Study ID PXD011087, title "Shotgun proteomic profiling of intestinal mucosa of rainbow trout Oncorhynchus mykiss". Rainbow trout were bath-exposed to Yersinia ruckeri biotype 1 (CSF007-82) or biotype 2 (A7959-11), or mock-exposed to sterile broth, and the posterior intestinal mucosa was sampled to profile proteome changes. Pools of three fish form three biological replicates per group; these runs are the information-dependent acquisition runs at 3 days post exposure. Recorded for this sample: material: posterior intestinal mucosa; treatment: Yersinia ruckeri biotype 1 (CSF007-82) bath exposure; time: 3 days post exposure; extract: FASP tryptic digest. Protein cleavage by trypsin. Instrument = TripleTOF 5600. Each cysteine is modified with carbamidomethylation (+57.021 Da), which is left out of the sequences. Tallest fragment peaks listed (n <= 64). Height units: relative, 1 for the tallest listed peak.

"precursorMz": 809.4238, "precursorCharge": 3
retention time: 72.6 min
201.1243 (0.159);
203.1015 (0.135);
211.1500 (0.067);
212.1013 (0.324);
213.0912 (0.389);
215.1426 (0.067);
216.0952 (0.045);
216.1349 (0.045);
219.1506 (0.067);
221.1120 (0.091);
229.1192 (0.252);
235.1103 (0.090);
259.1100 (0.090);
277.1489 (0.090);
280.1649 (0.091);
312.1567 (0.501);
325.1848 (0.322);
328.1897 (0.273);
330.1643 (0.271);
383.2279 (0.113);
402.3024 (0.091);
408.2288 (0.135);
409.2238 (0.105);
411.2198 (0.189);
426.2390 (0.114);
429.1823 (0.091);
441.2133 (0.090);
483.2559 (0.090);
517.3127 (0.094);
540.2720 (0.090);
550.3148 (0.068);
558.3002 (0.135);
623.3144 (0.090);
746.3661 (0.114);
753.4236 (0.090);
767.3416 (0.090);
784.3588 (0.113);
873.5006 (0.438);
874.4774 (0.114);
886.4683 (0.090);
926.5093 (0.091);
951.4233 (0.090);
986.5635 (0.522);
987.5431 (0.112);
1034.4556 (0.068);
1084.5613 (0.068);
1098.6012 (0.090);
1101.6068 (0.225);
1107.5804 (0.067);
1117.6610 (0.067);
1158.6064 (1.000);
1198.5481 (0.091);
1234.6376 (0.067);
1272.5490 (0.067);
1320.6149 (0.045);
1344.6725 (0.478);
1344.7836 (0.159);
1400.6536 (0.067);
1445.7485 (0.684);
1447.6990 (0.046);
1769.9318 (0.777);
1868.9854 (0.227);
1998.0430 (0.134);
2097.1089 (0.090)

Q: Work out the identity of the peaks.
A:
int TV: 201.1243
a2: 203.1015
b2-H2O: 213.0912
int IT: 215.1426
int VE: 229.1192
b3-H2O: 312.1567
int VVE: 328.1897
b3: 330.1643
b4-H2O: 411.2198
int PNIT: 426.2390
y4: 517.3127
b5-H2O: 540.2720
y8: 873.5006
y9: 986.5635
y10-NH3: 1084.5613
y20^2: 1098.6012
y10: 1101.6068
y11: 1158.6064
y12: 1344.6725
y13: 1445.7485
y16: 1769.9318
y17: 1868.9854
y18: 1998.0430
y19: 2097.1089

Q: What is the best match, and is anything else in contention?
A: ETVVEVPNITWGDIGGLEDVKR
Probability: 99%
Next best: nothing close